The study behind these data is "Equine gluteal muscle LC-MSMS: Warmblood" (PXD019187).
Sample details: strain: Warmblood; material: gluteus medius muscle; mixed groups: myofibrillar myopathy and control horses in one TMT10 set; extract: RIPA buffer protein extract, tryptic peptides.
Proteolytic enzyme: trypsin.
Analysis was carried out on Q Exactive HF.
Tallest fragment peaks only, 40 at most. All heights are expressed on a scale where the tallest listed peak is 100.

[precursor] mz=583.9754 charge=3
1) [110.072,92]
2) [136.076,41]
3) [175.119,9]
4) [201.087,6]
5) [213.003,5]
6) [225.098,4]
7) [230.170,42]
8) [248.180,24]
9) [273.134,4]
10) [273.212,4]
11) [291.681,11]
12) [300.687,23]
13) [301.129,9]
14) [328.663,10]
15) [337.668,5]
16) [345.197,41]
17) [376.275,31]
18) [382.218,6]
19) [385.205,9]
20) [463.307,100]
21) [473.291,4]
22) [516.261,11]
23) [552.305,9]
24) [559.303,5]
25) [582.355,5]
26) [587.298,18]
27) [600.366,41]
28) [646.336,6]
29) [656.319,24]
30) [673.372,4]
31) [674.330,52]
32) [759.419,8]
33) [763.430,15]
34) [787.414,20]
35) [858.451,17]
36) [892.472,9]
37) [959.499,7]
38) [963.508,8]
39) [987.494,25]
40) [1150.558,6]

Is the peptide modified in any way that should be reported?
Yes. Modification list: a TMT 6/10/11-plex tag on the N-terminus and a TMT 6/10/11-plex tag on K13.

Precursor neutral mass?
M = (m/z − 1.00728) × 3 = 1748.904 Da.

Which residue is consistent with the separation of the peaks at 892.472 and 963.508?
That is a gap of 71.036, so it matches alanine (A) (residue mass 71.037).

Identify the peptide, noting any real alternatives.
[TMT6plex]-DGGGASLAEYHSK[TMT6plex] - 0.99

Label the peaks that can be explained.
- 110.072: immonium H
- 136.076: immonium Y
- 201.087: int AE
- 225.098: int HS
- 230.170: intact tag
- 273.134: int YH-CO
- 291.681: y3-H2O++
- 300.687: y3++
- 301.129: int YH
- 345.197: b1
- 376.275: y1
- 382.218: y4++
- 463.307: y2
- 516.261: b4
- 559.303: a5
- 582.355: y3-H2O
- 587.298: b5
- 600.366: y3
- 646.336: a6
- 656.319: b6-H2O
- 674.330: b6
- 759.419: a7
- 763.430: y4
- 787.414: b7
- 858.451: b8
- 892.472: y5
- 959.499: a9
- 963.508: y6
- 987.494: b9
- 1150.558: b10

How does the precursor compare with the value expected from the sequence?
The computed m/z is 583.9772; the error is therefore -3.2 ppm.

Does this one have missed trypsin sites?
No.

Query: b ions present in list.
b1, b4, b5, b6, b7, b8, b9 and b10.

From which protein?
Apolipoprotein A-I (APOA1, A0A9L0RR06), residues 191 to 203.